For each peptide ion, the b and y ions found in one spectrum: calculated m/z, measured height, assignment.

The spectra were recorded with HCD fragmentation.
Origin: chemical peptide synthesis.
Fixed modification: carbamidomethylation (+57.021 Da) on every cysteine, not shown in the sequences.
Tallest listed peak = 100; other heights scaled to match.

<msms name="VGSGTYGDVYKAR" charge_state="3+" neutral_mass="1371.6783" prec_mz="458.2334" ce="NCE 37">
<mz>157.097 175.119 244.129 246.156 374.251 404.719 486.251 537.314 636.383 751.410 808.431 971.495 1072.542 1129.564</mz>
<h>24 63 5 33 27 8 23 44 47 26 100 48 5 7</h>
<ann>"b2" "y1" "b3" "y2" "y3" "y7²⁺" "y8²⁺" "y4" "y5" "y6" "y7" "y8" "y9" "y10"</ann>
</msms>

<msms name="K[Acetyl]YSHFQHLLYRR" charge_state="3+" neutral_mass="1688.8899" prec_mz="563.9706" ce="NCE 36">
<mz>175.119 334.176 421.208 429.259 485.730 493.288 494.283 566.822 607.367 635.352 678.868 720.452 760.399 833.394 857.510 985.569</mz>
<h>32 8 5 2 2 8 2 41 6 27 100 5 56 5 2 2</h>
<ann>"y1" "b2" "b3" "y6²⁺" "b7²⁺" "y7²⁺" "y3" "y8²⁺" "y4" "y9²⁺" "y10²⁺" "y5" "y11²⁺" "b6" "y6" "y7"</ann>
</msms>

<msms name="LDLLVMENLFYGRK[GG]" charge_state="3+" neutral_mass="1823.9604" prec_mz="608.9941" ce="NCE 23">
<mz>229.118 342.202 392.709 455.286 474.278 554.355 570.793 636.314 637.342 685.848 742.390 784.410 798.932 856.445 897.494 928.481 1041.565</mz>
<h>43 46 12 29 22 20 13 70 65 100 59 48 82 34 10 18 13</h>
<ann>"b2" "b3" "y5²⁺" "b4" "y3" "b5" "y8²⁺" "y9²⁺" "y4" "y10²⁺" "y11²⁺" "y5" "y12²⁺" "y13²⁺" "y6" "b8" "b9"</ann>
</msms>